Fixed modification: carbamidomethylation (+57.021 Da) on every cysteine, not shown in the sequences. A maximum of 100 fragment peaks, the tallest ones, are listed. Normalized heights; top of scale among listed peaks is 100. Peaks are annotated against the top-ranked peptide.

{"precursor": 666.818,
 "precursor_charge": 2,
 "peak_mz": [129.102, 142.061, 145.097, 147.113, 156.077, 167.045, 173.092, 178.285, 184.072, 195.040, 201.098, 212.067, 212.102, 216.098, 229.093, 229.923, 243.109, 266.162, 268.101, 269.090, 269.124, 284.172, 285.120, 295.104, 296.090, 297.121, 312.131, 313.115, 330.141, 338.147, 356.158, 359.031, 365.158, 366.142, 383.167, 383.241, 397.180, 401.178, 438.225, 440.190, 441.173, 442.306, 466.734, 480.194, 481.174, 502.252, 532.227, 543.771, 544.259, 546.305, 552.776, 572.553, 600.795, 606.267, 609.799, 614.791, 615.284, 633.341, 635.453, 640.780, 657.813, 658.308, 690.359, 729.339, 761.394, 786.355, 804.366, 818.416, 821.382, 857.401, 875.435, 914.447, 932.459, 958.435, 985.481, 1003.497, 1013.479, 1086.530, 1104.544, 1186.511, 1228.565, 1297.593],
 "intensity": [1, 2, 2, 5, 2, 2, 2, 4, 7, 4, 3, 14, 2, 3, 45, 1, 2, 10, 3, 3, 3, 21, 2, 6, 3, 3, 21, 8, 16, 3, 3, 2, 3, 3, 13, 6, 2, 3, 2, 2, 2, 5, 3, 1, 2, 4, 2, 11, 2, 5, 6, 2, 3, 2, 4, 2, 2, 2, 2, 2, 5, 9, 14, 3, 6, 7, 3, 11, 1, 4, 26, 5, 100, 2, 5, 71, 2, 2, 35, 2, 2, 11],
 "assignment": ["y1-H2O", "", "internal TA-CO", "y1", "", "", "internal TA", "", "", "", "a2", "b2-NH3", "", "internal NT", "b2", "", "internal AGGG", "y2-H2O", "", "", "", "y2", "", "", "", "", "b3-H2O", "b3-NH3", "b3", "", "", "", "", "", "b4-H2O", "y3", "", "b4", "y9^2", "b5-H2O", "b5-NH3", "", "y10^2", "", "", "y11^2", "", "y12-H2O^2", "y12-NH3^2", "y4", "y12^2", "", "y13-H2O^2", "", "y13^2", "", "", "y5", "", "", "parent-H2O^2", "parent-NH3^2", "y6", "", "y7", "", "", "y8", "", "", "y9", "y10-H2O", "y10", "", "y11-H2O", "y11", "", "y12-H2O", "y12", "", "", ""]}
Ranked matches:
#1 NNTAGGGAGSYVHK: very high
Explained intensity: 81%
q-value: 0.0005
Taxon: Drosophila melanogaster
Measured neutral mass: 1331.621 Da
Residues the ladder does not order: none

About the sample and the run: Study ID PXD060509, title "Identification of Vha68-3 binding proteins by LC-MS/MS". The origin of the sample is Drosophila melanogaster. Conditions of this sample: strain: S2 cell line; material: cells; extract: anti-HA immunoprecipitate, in-gel digest. enzyme=trypsin. The instrument used was Orbitrap Fusion Lumos. Fragment peaks have been charge-reduced to 1+ wherever their charge could be determined.